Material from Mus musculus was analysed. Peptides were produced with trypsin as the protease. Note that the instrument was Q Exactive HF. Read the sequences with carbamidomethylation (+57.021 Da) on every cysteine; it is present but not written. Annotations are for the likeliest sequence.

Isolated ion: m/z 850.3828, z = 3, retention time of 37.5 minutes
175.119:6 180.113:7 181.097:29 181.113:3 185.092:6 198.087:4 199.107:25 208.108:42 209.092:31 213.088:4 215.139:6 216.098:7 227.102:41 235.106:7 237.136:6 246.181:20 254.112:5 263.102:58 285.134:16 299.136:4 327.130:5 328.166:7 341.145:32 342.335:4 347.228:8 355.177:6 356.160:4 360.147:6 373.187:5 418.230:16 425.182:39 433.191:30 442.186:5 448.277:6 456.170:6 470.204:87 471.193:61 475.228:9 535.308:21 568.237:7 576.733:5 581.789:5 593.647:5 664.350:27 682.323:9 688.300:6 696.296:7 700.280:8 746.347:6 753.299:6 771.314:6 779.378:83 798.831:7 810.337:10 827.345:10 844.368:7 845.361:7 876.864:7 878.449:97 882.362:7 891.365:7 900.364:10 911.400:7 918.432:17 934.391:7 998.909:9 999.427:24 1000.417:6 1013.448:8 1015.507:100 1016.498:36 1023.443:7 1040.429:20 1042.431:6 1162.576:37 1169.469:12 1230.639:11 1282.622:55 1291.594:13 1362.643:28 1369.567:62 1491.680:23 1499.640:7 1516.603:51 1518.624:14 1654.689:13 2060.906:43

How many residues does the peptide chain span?
22 residues in total.

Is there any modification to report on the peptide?
None to report.

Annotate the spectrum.
246.181 y(2) +VK, 347.228 y(3) +T, 448.277 y(4) +T, 535.308 y(5) +S, 664.350 y(6) +E, 779.378 y(7) +D, 878.449 y(8) +V, 1015.507 y(9) +H, 1162.576 y(10) +F, 581.789 y(10)^2, 1291.594 y(11) +E, 1362.643 y(12) +A, 1491.680 y(13) +E, 746.347 y(13)^2, 918.432 y(16)^2 +NTE, 373.187 b(3) +QPF, 208.108 b(2)-H2O, 209.092 b(2)-NH3, 355.177 b(3)-H2O, 356.160 b(3)-NH3, 470.204 b(4)-H2O, 471.193 b(4)-NH3, 568.237 b(5)-NH3, 696.296 b(6)-H2O, 810.337 b(7)-H2O, 911.400 b(8)-H2O, 1040.429 b(9)-H2O, 1169.469 b(10)-H2O, 1369.567 b(12)-H2O, 1516.603 b(13)-H2O, 1654.689 b(14)-NH3, 827.345 b(14)-H2O^2, 876.864 b(15)-H2O^2, 934.391 b(16)-H2O^2, 998.909 b(17)-H2O^2, 1042.431 b(18)-H2O^2, 844.368 parent-H2O^3, 185.092 internal-DP-CO, 198.087 internal-NT-H2O, 199.107 internal-PE-CO, 213.088 internal-DP, 216.098 internal-NT, 227.102 internal-PE, 235.106 internal-FD-CO, 237.136 internal-HV, 263.102 internal-FD, 285.134 internal-FH, 341.145 internal-PEN, 456.170 internal-DPEN, 700.280 internal-PENTEE

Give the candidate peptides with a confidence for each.
  QPFDPENTEEAEFHVDESTTVK - 99%

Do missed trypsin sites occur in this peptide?
The peptide contains none.